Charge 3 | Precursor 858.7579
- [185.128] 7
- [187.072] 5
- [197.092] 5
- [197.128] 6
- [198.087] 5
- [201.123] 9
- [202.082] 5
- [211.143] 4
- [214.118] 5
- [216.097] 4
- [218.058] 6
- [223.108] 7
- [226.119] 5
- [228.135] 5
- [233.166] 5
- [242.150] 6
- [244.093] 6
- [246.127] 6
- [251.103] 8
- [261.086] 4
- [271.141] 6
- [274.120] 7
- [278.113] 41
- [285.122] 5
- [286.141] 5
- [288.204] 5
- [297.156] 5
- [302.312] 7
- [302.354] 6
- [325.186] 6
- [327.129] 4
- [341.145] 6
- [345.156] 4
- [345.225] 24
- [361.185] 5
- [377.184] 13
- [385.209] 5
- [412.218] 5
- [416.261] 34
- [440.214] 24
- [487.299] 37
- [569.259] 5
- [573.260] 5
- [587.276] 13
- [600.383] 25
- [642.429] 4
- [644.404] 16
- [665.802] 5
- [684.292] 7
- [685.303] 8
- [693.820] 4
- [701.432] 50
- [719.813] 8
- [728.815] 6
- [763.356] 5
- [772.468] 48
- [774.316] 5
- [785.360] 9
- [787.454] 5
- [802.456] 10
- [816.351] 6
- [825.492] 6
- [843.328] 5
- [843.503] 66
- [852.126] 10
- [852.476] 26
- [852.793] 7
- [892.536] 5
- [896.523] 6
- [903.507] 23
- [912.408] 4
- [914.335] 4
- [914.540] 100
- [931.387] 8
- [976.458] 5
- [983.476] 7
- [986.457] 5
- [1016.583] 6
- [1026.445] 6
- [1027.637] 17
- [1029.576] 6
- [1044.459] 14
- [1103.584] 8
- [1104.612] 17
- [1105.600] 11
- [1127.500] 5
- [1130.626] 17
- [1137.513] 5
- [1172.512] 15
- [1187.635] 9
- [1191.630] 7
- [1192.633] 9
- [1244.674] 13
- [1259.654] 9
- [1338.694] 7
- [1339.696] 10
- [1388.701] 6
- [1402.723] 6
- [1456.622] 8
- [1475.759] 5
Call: DAGPVFNDDIQGTGC[+57.0215]IAAATIAAGLR (0.99)
Chemical formula: C109H176N32O38S | Theoretical neutral mass: 2573.2544 Da | Explained intensity: 55% | Stretches of unproven order: D1-A2, N7-D8, G12-T13, G14-C15, L25-R26
Annotation: 914.540 [y10]; 843.503 [y9]; 701.432 [y7]; 772.468 [y8]; 487.299 [y5]; 416.261 [y4]; 600.383 [y6]; 345.225 [y3]; 440.214 [b5]; 1027.637 [y11]; 1172.512 [b11]; 1044.459 [b10]; 587.276 [b6]; 1244.674 [y13]; 931.387 [b9]; 684.292 [b7-17]; 185.128 [int IA]; 274.120 [int C[+57.0215]I]; 244.093 [b3]; 341.145 [b4]; 246.127 [int C[+57.0215]I-28]; 218.058 [int GC[+57.0215]]; 816.351 [b8]; 896.523 [y10-18]; 1026.445 [b10-18]; 197.128 [int PV]; 242.150 [int IQ]; 825.492 [y9-18]; 325.186 [int AGPV]; 187.072 [b2]; 412.218 [a5]; 226.119 [int AGP]; 361.185 [int VFN]; 288.204 [y2]; 214.118 [int AAA]; 216.097 [a3]; 345.156 [int C[+57.0215]IA]

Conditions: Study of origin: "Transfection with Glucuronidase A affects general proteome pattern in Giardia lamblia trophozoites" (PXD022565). Biological source: Giardia duodenalis assemblage B. Conditions of this sample: strain: WBC6; material: trophozoites; genotype: wild type (untransfected); medium: modified TYI-S-33. Digested with trypsin. Spectra were recorded on Q Exactive HF using HCD fragmentation.